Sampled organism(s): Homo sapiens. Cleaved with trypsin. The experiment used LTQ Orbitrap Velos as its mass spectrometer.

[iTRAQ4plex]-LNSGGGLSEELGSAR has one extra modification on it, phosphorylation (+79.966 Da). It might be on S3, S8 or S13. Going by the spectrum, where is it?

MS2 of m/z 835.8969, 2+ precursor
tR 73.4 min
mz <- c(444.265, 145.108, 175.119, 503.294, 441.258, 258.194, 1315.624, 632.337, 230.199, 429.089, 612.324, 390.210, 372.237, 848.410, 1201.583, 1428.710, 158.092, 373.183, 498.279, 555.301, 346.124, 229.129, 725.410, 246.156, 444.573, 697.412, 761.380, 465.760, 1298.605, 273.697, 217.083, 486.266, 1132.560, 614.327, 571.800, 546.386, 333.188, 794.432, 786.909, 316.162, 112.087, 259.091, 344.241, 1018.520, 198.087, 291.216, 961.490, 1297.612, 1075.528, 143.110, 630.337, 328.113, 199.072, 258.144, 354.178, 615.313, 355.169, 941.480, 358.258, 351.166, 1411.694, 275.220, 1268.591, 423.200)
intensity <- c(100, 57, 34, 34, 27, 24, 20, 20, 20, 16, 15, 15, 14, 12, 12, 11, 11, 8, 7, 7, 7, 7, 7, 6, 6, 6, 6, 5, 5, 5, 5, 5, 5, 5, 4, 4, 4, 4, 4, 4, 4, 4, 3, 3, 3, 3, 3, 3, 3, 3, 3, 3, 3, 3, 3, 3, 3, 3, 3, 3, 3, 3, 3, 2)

The site of modification is S3; the peptide is [iTRAQ4plex]-LNS[Phospho]GGGLSEELGSAR. S3, not S8, is consistent with y(8) at 848.410, y(10) at 1018.520 and y(12) at 1132.560. S3, not S13, is consistent with y(4) at 390.210, y(5) at 503.294 and y(6) at 632.337.

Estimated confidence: 0.99
Interpreted peaks: 112.087 is Imm-R-NH3, 145.108 is tag ion, 158.092 is y(1)-NH3, 175.119 is y(1), 199.072 is internal SE-H2O, 217.083 is internal SE, 229.129 is y(2)-NH3, 230.199 is a(1), 246.156 is y(2), 258.144 is internal GLS, 258.194 is b(1), 259.091 is internal EE, 316.162 is y(3)-NH3, 328.113 is internal SEE-H2O, 333.188 is y(3), 344.241 is a(2), 346.124 is internal SEE, 372.237 is b(2), 373.183 is y(4)-NH3, 390.210 is y(4), 441.258 is b(3)-H3PO4, 486.266 is y(5)-NH3, 498.279 is b(4)-H3PO4, 503.294 is y(5), 555.301 is b(5)-H3PO4, 612.324 is b(6)-H3PO4, 614.327 is y(6)-H2O, 615.313 is y(6)-NH3, 632.337 is y(6), 725.410 is b(7)-H3PO4, 761.380 is y(7), 786.909 is p-H3PO4^2, 848.410 is y(8), 941.480 is b(9)-H3PO4, 961.490 is y(9), 1018.520 is y(10), 1075.528 is y(11), 1132.560 is y(12), 1201.583 is y(13)-H3PO4, 1315.624 is y(14)-H3PO4